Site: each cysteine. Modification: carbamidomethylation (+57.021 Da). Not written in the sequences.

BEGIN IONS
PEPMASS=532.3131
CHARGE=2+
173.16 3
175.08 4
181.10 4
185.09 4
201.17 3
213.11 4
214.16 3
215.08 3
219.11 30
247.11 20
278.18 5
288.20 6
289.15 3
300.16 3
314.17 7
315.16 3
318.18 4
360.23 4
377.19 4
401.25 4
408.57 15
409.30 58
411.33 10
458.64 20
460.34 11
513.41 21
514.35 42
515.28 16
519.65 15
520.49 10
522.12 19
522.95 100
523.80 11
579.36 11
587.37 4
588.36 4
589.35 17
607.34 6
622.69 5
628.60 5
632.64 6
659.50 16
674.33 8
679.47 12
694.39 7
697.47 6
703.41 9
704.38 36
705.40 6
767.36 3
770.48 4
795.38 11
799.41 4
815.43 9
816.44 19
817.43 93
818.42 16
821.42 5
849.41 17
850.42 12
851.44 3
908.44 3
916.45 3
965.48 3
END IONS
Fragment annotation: 181.10 = y1 | 589.35 = y4 | 704.38 = y5 | 817.43 = y6 | 409.30 = y6++ | 247.11 = b2 | 360.23 = b3 | 799.41 = y6-H2O | 219.11 = a2 | 522.95 = precursor-H2O++ | 705.40 = y5 iso1 | 818.42 = y6 iso1
Peptide candidates:
- VFLDFK(+4)ER(+6) (very likely)
Calculated mass: 1062.6107 Da
Bond coverage: 4 of 7
Source protein: Guanine nucleotide exchange factor VAV2 (VAV2, P52735)
Taxon: Homo sapiens
Precursor neutral mass: 1062.612 Da

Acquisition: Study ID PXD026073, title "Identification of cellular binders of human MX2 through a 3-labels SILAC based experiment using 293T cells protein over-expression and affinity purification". The sample analysed here came from Homo sapiens. Recorded for this sample: strain: 293T; material: cell lysate; extract: streptavidin affinity purification. Proteins were proteolysed with trypsin. The peptides were measured on LTQ Orbitrap Velos. Fragments were measured at unit resolution, so match them within 0.5 m/z.